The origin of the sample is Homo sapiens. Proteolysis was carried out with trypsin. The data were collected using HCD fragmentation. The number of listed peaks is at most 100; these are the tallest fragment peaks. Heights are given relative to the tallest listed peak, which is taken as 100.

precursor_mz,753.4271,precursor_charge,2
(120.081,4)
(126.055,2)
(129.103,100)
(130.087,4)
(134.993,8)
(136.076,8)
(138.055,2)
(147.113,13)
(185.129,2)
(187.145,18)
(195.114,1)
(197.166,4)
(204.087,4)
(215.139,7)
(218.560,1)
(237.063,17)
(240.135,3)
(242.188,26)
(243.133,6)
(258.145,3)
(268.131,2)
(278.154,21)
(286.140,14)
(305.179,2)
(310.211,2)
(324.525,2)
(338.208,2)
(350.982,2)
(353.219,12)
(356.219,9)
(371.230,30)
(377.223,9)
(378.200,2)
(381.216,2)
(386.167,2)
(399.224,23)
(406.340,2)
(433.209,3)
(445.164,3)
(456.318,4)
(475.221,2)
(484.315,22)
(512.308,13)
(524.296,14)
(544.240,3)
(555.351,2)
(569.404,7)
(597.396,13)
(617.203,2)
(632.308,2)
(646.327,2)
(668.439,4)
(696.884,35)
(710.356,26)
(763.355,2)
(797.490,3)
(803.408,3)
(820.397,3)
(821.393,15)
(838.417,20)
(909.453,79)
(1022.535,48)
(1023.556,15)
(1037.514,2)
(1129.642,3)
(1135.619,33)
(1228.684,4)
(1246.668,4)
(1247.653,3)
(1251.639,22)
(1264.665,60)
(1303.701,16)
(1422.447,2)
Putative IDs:
#1 IKELIAQGEFVMK: 0.99
Backbone bonds with an ion: 11 of 12
From protein: Electron transfer flavoprotein regulatory factor 1 (ETFRF1, Q6IPR1)
Location: 52-64
Taxon: Homo sapiens
Precursor neutral mass: 1504.840 Da
What each peak is: 147.11: y1 | 278.15: y2 | 377.22: y3 | 524.30: y4 | 710.36: y6 | 838.42: y7 | 909.45: y8 | 1022.54: y9 | 1135.62: y10 | 1264.67: y11 | 696.88: y12^2+ | 242.19: b2 | 371.23: b3 | 484.32: b4 | 597.40: b5 | 668.44: b6 | 1228.68: b11 | 129.10: y1-18 | 130.09: y1-17 | 820.40: y7-18 | 821.39: y7-17 | 353.22: b3-18 | 456.32: a4 | 569.40: a5 | 185.13: IA internal | 215.14: EL-28 internal | 240.14: KE-18 internal | 243.13: EL internal | 258.15: KE internal | 338.21: ELI-18 internal | 356.22: ELI internal | 386.17: AQGE internal | 433.21: GEFV internal | 120.08: imm. F